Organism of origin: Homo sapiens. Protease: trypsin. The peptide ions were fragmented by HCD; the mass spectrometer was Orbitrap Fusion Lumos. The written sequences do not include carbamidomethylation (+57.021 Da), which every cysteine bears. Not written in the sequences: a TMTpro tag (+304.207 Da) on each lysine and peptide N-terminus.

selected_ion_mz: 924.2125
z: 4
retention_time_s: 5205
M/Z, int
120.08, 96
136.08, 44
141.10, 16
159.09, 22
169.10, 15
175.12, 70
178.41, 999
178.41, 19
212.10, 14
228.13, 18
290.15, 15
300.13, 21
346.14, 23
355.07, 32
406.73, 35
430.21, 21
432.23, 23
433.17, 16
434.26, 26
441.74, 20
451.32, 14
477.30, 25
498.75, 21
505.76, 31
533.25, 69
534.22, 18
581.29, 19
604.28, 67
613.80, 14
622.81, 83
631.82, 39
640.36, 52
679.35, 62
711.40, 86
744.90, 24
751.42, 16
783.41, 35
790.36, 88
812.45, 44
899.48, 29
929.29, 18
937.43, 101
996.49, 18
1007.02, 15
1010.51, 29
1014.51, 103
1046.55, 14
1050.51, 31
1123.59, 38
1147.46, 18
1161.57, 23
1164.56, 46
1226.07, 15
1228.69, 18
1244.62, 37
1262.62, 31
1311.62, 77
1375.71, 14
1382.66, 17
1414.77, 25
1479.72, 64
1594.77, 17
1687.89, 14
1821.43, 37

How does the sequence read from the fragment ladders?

The neutral mass calculated from the precursor m/z 924.2125 and charge 4+ is 3692.821 Da.

y ions read from the C-terminal end; the starting point is water plus a proton (19.018):
y1 175.12: +156.10 = R
y2 290.15: +115.03 = D
y4 533.25: +243.10 = a gap that could be D + Q, or E + N, or G + W
y5 604.28: +71.03 = A
y6 790.36: +186.08 = W
y7 937.43: +147.07 = F
y8 1050.51: +113.08 = L/I
y9 1164.56: +114.05 = N
y10 1311.62: +147.06 = F
y11 1382.66: +71.04 = A
y12 1479.72: +97.06 = P
Between the last y ion and the whole peptide (MH+): 2214.11 = an unread stretch

b series from the N-terminal end, starting value H+ (1.007):
b2 477.30: +476.29 = a gap that could be A + T, after taking off the terminal +304.21
b3 640.36: +163.06 = Y
b4 711.40: +71.04 = A
b5 812.45: +101.05 = T
b6 899.48: +87.03 = S
b7 1014.51: +115.03 = D
b8 1161.57: +147.06 = F
b9 1262.62: +101.05 = T
b10 1375.71: +113.09 = L/I

Given the precursor mass, the b ion at 1375.71 and the y ion at 1479.72 break bonds that are 839.41 apart: an unread stretch

Partial sequence: [476.29 Da]YATSDFTL[839.41 Da]PAFNLFWA[243.10 Da]DR. Read L as L or I.

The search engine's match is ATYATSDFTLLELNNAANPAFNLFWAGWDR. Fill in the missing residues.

(+304.21)-AT accounts for the 476.29 gap (calc. 476.292).
LELNNAAN accounts for the 839.41 gap (calc. 839.414).
GW accounts for the 243.10 gap (calc. 243.101).
Total: 3692.822 Da calculated, 3692.821 Da from the precursor.

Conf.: 99%
Matched peaks: 120.08: immonium F; 136.08: immonium Y; 159.09: immonium W; 175.12: y1; 290.15: y2; 300.13: internal NNA; 430.21: internal NPAF; 477.30: b2; 533.25: y4; 604.28: y5; 640.36: b3; 711.40: b4; 790.36: y6; 812.45: b5; 899.48: b6; 937.43: y7; 996.49: b7-H2O; 1014.51: b7; 1050.51: y8; 1161.57: b8; 1164.56: y9; 1244.62: b9-H2O; 1262.62: b9; 1311.62: y10; 1375.71: b10; 1382.66: y11; 1479.72: y12